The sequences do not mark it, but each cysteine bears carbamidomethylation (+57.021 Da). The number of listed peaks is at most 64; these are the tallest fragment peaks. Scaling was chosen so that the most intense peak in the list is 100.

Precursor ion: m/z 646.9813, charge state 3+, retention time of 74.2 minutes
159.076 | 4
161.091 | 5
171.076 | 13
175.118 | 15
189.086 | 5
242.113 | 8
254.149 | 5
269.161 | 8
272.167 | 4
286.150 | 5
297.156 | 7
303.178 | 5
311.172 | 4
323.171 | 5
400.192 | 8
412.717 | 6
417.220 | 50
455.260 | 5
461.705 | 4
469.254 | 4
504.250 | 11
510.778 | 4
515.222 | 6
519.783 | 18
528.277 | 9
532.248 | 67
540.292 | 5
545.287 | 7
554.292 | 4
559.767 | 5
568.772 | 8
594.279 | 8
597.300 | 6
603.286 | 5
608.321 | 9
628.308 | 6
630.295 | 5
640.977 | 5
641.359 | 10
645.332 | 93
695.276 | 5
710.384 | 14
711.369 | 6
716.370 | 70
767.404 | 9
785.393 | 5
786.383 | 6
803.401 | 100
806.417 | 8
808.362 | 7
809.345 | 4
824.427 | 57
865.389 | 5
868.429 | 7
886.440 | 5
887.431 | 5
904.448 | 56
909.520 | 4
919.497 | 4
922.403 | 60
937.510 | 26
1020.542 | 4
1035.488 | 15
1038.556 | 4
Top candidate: GGS(ph)LKGDIGGLTSALDNQR (confident)
PTMs: phosphorylation on S3; Chemical formula: C76H132N25O32P; Calculated mass: 1937.9208 Da; Error: +0.7 ppm; Bonds covered: 12 of 18; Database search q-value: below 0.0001; Protein match: Voltage-dependent R-type calcium channel subunit alpha-1E (Cacna1e, Q61290); Order not fixed by the main ion series: G1-D7
Assigned peaks: 175.118 = y(1), 303.178 = y(2), 417.220 = y(3), 532.248 = y(4), 645.332 = y(5), 323.171 = y(5)^2, 716.370 = y(6), 803.401 = y(7), 904.448 = y(8), 695.276 = b(7), 808.362 = b(8), 865.389 = b(9), 922.403 = b(10), 461.705 = b(10)^2, 1035.488 = b(11), 568.772 = b(12)^2, 286.150 = y(2)-17, 400.192 = y(3)-17, 515.222 = y(4)-17, 628.308 = y(5)-17, 785.393 = y(7)-18, 786.383 = y(7)-17, 886.440 = y(8)-18, 887.431 = y(8)-17, 297.156 = b(4)-98, 597.300 = b(7)-98, 710.384 = b(8)-98, 767.404 = b(9)-98, 824.427 = b(10)-98, 412.717 = b(10)-98^2, 937.510 = b(11)-98, 469.254 = b(11)-98^2, 1038.556 = b(12)-98, 519.783 = b(12)-98^2, 559.767 = b(12)-18^2, 603.286 = b(13)-18^2, 640.977 = precursor-18^3, 159.076 = internal SA, 161.091 = internal TS-28, 171.076 = internal TS-18, 189.086 = internal TS

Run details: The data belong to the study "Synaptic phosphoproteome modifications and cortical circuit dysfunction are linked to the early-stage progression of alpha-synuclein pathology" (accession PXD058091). The sample was obtained from Mus musculus. Sample details: strain: C57; material: sensorimotor cortex homogenate; treatment: alpha-synuclein preformed fibrils; time: 3 months post-injection; extract: phosphopeptide enrichment (PolyMAC). Cleavage enzyme: trypsin. Instrument: Orbitrap Fusion Lumos, HCD.